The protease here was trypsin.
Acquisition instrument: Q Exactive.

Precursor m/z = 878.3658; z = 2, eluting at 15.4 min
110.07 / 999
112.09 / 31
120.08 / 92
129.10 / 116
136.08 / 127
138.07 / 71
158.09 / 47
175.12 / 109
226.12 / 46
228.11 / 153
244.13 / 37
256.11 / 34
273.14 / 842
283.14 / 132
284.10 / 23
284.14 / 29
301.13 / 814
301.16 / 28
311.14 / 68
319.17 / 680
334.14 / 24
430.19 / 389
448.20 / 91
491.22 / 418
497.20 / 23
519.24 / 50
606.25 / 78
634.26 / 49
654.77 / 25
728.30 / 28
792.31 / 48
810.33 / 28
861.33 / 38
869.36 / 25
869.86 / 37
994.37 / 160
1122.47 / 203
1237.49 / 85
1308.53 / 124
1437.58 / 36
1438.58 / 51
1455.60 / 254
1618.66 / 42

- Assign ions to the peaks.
  110.07 [H immonium], 273.14 [a2], 301.13 [b2], 319.17 [y3], 491.22 [y5], 430.19 [b3-H2O], 1455.60 [y14], 1122.47 [y11], 994.37 [y10], 283.14 [int. YF-CO], 136.08 [Y immonium], 1308.53 [y13], 175.12 [y1], 120.08 [F immonium], 448.20 [b3], 1237.49 [y12], 606.25 [y6], 311.14 [int. YF], 1438.58 [y14-NH3], 519.24 [b4], 634.26 [b5], 792.31 [y8], 158.09 [y1-NH3], 1618.66 [y15], 861.33 [y9-H2O], 869.86 [precursor-H2O²⁺+i], 244.13 [int. DK], 112.09 [R-NH3 immonium], 728.30 [y14²⁺], 301.16 [y3-H2O], 869.36 [precursor-H2O²⁺], 654.77 [y13²⁺], 334.14 [int. FAD], 497.20 [int. YFAD]

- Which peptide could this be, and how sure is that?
  HYFADKDSGEDGDGSR 99%